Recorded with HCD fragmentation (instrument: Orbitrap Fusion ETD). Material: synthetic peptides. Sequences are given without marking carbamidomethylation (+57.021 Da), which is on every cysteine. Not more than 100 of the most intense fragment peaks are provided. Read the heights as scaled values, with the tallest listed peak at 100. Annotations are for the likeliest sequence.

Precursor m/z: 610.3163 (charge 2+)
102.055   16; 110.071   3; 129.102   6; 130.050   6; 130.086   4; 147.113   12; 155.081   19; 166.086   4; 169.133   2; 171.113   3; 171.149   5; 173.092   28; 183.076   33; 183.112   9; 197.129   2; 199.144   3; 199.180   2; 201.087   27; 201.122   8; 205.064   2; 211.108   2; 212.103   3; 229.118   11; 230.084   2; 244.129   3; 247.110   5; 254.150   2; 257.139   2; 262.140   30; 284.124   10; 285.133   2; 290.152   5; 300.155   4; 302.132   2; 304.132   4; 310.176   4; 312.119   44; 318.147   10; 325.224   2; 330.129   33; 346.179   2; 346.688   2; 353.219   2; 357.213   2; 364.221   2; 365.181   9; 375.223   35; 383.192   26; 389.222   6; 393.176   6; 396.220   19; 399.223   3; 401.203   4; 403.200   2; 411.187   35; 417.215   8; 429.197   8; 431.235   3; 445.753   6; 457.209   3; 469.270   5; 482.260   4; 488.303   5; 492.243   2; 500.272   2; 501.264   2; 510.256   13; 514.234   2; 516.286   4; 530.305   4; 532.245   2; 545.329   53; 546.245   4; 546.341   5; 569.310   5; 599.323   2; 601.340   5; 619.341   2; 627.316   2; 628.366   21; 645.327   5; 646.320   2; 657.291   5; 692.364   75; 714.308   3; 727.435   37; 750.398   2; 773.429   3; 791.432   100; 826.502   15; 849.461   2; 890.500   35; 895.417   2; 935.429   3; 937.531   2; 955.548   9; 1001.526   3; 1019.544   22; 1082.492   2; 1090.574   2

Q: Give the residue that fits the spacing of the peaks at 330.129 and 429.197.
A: The separation is 99.068, consistent with valine (V) at residue mass 99.068.

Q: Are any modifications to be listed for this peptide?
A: Yes, it bears oxidation on M6.

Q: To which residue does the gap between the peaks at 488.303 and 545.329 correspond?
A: A residue mass of 57.021, that of glycine (G), matches the observed gap of 57.026.

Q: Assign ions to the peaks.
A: 791.432 y7, 692.364 y6, 545.329 y5, 312.119 b3-H2O, 727.435 y7-CH4SO, 890.500 y8, 375.223 y3, 411.187 b4-H2O, 330.129 b3, 183.076 b2-H2O, 262.140 y2, 173.092 a2, 201.087 b2, 1019.544 y9, 628.366 y6-CH4SO, 396.220 y7++, 102.055 a1, 826.502 y8-CH4SO, 147.113 y1, 229.118 internal EV, 318.147 internal M[Oxidation]GI, 955.548 y9-CH4SO, 429.197 b4, 417.215 internal VM[Oxidation]GI, 201.122 internal EV-CO, 445.753 y8++, 129.102 y1-H2O, 488.303 y4, 546.341 y5 isotope, 247.110 internal VM[Oxidation], 171.149 internal VV-CO, 657.291 b6-H2O, 304.132 internal VM[Oxidation]G, 130.086 y1-NH3, 401.203 a4, 300.155 internal AEV, 714.308 b7-H2O, 431.235 internal M[Oxidation]GII, 399.223 internal AEVV, 199.144 internal VV, 244.129 y2-H2O, 773.429 y7-H2O, 171.113 internal GI, 1001.526 y9-H2O, 364.221 y7-CH4SO++, 346.179 internal VVM[Oxidation], 1090.574 y10, 346.688 y6++, 205.064 internal M[Oxidation]G, 211.108 internal EV-H2O, 302.132 a3, 357.213 y3-H2O, 403.200 internal VVM[Oxidation]G

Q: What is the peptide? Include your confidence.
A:
1. EAEVVM[Oxidation]GIIDK (very high)

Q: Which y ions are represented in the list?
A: y1, y2, y3, y4, y5, y6, y7, y8, y9 and y10.

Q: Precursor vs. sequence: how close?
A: The mass error is +1.2 ppm, as the calculated m/z is 610.3156.

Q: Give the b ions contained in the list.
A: b2, b3 and b4.

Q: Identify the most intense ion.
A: That peak, m/z 791.432, is y7: the last 7 residues (VMGIIDK), charge 1+.